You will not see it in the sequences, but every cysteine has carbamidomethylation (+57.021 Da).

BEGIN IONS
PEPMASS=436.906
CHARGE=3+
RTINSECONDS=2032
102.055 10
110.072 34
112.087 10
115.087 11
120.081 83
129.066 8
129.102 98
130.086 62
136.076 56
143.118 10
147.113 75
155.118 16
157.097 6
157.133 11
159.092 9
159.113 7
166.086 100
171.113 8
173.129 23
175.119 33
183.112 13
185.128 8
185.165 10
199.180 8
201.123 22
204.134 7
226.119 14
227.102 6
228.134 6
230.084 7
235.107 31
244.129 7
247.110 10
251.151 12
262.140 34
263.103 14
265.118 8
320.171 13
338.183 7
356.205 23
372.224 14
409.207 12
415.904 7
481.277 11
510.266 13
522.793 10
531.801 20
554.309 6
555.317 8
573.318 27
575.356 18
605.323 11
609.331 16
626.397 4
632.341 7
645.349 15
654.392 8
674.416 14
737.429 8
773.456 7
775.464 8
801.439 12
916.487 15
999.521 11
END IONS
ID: VM(ox)TVRPTVFDK - 99%
Mods: oxidation on M2
Calculated monoisotopic mass: 1307.6908 Da
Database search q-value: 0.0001
From protein: Electron transfer flavoprotein alpha/beta-subunit N-terminal domain-containing protein (PANT1444_LOCUS16932, A0A7S0F3M5)
Protein positions: 173-183
Protein's organism: Phaeocystis antarctica
Annotated peaks:
129.10 y1-18
120.08 immonium F
147.11 y1
130.09 y1-17
262.14 y2
573.32 y10-64(2+)
531.80 y9(2+)
609.33 y5
183.11 b2-64
409.21 y3
801.44 b7
605.32 y10(2+)
481.28 y8(2+)
247.11 b2
112.09 immonium R-17
522.79 y9-18(2+)
737.43 b7-64
244.13 y2-18

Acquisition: The analysed material came from Phaeocystis antarctica. The study examines how the Antarctic haptophyte Phaeocystis antarctica responds to a matrix of iron and vitamin B12 conditions, testing whether it requires B12. Cultures were analysed by label-free shotgun proteomics with proteogenomics, which detected a B12-independent methionine synthase fusion protein (MetE-fusion). Tryptic digests of culture proteins; trap and C18 reverse-phase nano-LC (140 min gradient) on a Q Exactive Orbitrap, data-dependent top-10 MS2, label-free. Protein digestion was performed with trypsin. These spectra were measured on Q Exactive.